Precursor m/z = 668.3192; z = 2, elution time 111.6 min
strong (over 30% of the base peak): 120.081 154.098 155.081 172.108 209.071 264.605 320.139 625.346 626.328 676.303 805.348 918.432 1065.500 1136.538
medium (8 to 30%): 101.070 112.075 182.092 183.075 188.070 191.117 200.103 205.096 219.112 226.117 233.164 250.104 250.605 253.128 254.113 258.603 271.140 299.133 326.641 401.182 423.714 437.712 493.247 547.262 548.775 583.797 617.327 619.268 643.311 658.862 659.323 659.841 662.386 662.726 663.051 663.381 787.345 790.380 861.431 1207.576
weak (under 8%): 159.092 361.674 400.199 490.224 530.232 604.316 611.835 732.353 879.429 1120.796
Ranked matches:
  QAAFLEERDAW (confidence 99%)
Molecular formula: C60H86N16O19; Theoretical neutral mass: 1334.6255 Da; Precursor mass error: -1.2 ppm; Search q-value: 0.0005; Protein: Pleckstrin (PLEK, P08567); Location: 82-92; Neutral mass: 1334.624 Da; Order not shown by the fragments: R8-A10
Fragment assignments: 101.07 a_1 | 120.08 immonium F | 159.09 immonium W | 172.11 a_2 | 182.09 b_2-H2O | 183.08 b_2-NH3 | 191.12 int. AF-CO | 200.10 b_2 | 205.10 y_1 | 219.11 int. AF | 253.13 b_3-H2O | 254.11 b_3-NH3 | 271.14 b_3 | 400.20 b_4-H2O | 401.18 b_4-NH3 | 530.23 y_4-NH3 | 547.26 y_4 | 643.31 b_6-NH3 | 676.30 y_5 | 805.35 y_6 | 918.43 y_7 | 1065.50 y_8 | 1136.54 y_9 | 1207.58 y_10

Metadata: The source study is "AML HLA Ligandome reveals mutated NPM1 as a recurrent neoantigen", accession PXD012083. The sample derives from Homo sapiens. The study profiles HLA class I and class II (HLA-DR) ligandomes of primary acute myeloid leukemia tumor samples and two AML cell lines to look for endogenous neoantigens from recurrent shared mutations such as NPM1. Thirteen patient PBMC samples were each measured three times with complementary acquisition methods on an Orbitrap Elite, and the cell lines were measured on a Fusion Lumos. These are peptides measured without any protease digest. Note that fragmentation was by HCD.